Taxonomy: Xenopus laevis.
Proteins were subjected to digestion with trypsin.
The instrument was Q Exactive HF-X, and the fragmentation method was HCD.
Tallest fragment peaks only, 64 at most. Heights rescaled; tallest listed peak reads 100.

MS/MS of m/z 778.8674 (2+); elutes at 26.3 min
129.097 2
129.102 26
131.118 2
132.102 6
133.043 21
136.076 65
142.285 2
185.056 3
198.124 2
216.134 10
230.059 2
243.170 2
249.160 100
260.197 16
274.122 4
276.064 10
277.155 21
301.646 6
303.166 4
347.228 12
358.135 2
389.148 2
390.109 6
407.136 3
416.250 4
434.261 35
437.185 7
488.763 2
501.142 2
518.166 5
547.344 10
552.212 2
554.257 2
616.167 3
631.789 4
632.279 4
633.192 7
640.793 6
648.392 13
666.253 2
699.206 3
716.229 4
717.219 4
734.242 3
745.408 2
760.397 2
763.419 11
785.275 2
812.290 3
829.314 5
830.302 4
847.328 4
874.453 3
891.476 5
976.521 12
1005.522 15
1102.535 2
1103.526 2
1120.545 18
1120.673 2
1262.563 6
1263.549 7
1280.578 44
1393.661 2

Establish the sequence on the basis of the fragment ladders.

The precursor appears at m/z 778.8674 with charge 2+; its neutral mass is 1555.720 Da.

Reading from the C-terminal end, the y series starts at water plus a proton (19.018):
y1 132.102: +113.084 = L/I
y2 260.197: +128.095 = K
y3 347.228: +87.031 = S
y4 434.261: +87.033 = S
y5 547.344: +113.083 = L/I
y6 648.392: +101.048 = T
y7 763.419: +115.027 = D
y8 891.476: +128.057 = Q
y9 1005.522: +114.046 = N
y10 1120.545: +115.023 = D
y11 1280.578: +160.033 = C(+57.02)
y12 1393.661: +113.083 = L/I
Last y ion to whole peptide (MH+): 163.07 = Y

b series, read from the N-terminus, starting from a proton (1.007):
b2 277.155: +276.148 = perhaps L/I + Y (order unknown)
b3 437.185: +160.030 = C(+57.02)
b4 552.212: +115.027 = D
b5 666.253: +114.041 = N

Match: YIC[Carbamidomethyl]DNQDTISSKL, calculated mass 1555.719 Da. Caveat: nothing in these steps tells L from I.

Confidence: 99%
Peak assignments:
mz,ion
132.10,y1
133.04,Imm-C(cam)
136.08,Imm-Y
198.12,SK-H2O internal
216.13,SK internal
243.17,y2-NH3
249.16,a2
260.20,y2
274.12,IC[Carbamidomethyl] internal
276.06,C[Carbamidomethyl]D internal
277.16,b2
303.17,SSK internal
347.23,y3
358.14,DNQ internal
389.15,IC[Carbamidomethyl]D internal
390.11,C[Carbamidomethyl]DN internal
416.25,y4-H2O
434.26,y4
437.19,b3
518.17,C[Carbamidomethyl]DNQ internal
547.34,y5
552.21,b4
631.79,y11-H2O²⁺
632.28,y11-NH3²⁺
640.79,y11²⁺
648.39,y6
666.25,b5
745.41,y7-H2O
763.42,y7
874.45,y8-NH3
891.48,y8
1005.52,y9
1102.54,y10-H2O
1103.53,y10-NH3
1120.55,y10
1262.56,y11-H2O
1263.55,y11-NH3
1280.58,y11
1393.66,y12